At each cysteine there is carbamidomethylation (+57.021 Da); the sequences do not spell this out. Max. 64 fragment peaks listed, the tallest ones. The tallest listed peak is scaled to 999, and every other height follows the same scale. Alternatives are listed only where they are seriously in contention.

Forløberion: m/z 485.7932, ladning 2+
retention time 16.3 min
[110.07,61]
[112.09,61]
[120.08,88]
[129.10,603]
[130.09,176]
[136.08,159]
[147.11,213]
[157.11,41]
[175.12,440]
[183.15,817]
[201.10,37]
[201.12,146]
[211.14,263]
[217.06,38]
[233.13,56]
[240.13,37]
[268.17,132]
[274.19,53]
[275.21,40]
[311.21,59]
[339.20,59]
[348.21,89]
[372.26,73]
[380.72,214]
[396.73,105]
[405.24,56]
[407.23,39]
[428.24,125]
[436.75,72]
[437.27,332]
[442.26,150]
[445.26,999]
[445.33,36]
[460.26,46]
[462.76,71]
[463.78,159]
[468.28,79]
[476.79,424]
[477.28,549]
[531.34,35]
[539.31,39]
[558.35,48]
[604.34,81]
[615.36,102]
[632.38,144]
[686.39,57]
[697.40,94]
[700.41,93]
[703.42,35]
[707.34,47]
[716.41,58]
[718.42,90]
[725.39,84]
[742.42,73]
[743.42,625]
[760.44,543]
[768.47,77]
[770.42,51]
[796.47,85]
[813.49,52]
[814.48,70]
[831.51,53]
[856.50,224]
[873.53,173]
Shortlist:
* PLGATTRVR: very high, 99%
Modifications: none
Molecular formula: C41H75N15O12
Monoisotopic mass: 969.5720 Da
Error: -0.1 ppm
Share of listed intensity explained: 55%
Bond coverage: 7 of 8
What each peak is: 183.15 = a2 | 743.42 = y7-NH3 | 477.28 = precursor-NH3^2 | 760.44 = y7 | 175.12 = y1 | 476.79 = precursor-H2O^2 | 437.27 = y8^2 | 211.14 = b2 | 856.50 = y8-NH3 | 380.72 = y7^2 | 873.53 = y8 | 632.38 = y5 | 268.17 = b3 | 615.36 = y5-NH3 | 697.40 = b7 | 796.47 = b8 | 768.47 = a8 | 112.09 = immonium R-NH3 | 311.21 = a4 | 339.20 = b4 | 686.39 = y6-NH3 | 274.19 = y2 | 157.11 = y1-H2O | 703.42 = y6 | 531.34 = y4

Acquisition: Sample details: run type: standard. Fragmented using HCD. Material: synthetic peptides.